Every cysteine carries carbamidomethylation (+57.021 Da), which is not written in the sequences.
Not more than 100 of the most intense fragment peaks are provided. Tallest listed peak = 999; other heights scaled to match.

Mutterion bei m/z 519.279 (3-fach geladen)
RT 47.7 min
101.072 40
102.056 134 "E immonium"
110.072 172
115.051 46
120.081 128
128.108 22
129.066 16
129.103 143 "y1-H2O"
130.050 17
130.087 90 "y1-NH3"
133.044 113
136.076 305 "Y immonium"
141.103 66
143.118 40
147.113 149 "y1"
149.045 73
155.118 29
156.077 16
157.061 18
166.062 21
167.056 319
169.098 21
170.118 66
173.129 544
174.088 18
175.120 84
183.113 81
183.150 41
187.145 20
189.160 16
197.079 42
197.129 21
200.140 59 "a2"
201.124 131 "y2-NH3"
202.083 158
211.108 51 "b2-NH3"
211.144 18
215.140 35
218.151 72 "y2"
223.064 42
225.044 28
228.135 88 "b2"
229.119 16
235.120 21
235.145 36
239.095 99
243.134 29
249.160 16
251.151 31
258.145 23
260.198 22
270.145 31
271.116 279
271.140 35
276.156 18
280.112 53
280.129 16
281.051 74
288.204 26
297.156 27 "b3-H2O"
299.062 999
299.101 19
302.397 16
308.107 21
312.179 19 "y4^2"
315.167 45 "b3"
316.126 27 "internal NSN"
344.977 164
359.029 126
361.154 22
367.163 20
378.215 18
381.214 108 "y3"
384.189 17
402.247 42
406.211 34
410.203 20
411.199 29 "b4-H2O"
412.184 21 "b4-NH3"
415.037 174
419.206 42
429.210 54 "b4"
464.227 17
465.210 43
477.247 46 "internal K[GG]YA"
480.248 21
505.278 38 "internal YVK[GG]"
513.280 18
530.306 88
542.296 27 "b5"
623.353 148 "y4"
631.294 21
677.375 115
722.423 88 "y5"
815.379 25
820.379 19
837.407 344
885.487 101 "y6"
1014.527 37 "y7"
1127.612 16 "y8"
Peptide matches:
1. LNSNLEYVK[GG]YAK (high, 90%)
Modifications: a diglycine remnant of ubiquitin on K9
Calculated monoisotopic mass: 1554.8042 Da
Intensity explained: 27%
Bonds covered: 10 of 11
Source protein: Gamma-secretase-activating protein (GSAP, A4D1B5)
Protein's organism: Homo sapiens

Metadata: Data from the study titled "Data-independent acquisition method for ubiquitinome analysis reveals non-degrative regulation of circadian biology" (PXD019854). Sample from Homo sapiens. Recorded for this sample: strain: U2OS; material: cells; treatment: MG132 (proteasome inhibitor); dose: 10 µM; time: 4 h; medium: DMEM with 10% fetal bovine serum; extract: diGly (K-ε-GG) antibody enrichment; fraction: pool P2. Protease: trypsin. The peptide ions were fragmented by HCD; the mass spectrometer was Q Exactive.